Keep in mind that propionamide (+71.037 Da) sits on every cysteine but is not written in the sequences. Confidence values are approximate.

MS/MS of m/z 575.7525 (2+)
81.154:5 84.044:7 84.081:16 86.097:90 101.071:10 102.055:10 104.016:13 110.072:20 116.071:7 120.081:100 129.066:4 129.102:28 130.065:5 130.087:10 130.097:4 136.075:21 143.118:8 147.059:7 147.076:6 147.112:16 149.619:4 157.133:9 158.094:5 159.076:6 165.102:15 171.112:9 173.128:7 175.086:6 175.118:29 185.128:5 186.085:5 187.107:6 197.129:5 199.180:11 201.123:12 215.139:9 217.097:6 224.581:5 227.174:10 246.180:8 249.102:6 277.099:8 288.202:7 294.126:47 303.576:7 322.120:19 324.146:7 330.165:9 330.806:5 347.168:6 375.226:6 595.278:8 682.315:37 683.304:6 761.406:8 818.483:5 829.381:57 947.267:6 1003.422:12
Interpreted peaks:
| m/z | ion |
|---|---|
| 175.118 | y1 +R |
| 347.168 | y3 +GD |
| 595.278 | y5 +TF |
| 682.315 | y6 +S |
| 829.381 | y7 +F |
| 1003.422 | y8 +C |
| 322.120 | b2 +FC |
| 158.094 | y1-NH3 |
| 294.126 | a2 |
| 120.081 | imm. F |
Peptide candidates:
- FCFSTFGDR | 99%
Chemical formula: C52H71N13O15S
Calculated mass: 1149.4913 Da
Error: -0.8 ppm
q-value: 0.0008

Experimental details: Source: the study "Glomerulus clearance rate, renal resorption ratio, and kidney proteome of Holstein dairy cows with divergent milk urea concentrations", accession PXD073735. The sample comes from Bos taurus. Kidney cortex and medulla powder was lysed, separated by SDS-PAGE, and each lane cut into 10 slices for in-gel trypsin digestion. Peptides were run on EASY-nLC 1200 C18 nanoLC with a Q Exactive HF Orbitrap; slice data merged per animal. Recorded for this sample: strain: German Holstein; material: kidney cortex and medulla; medium: total mixed ration, 15% crude protein. The enzyme used for digestion was trypsin. For these measurements the instrument was Q Exactive HF.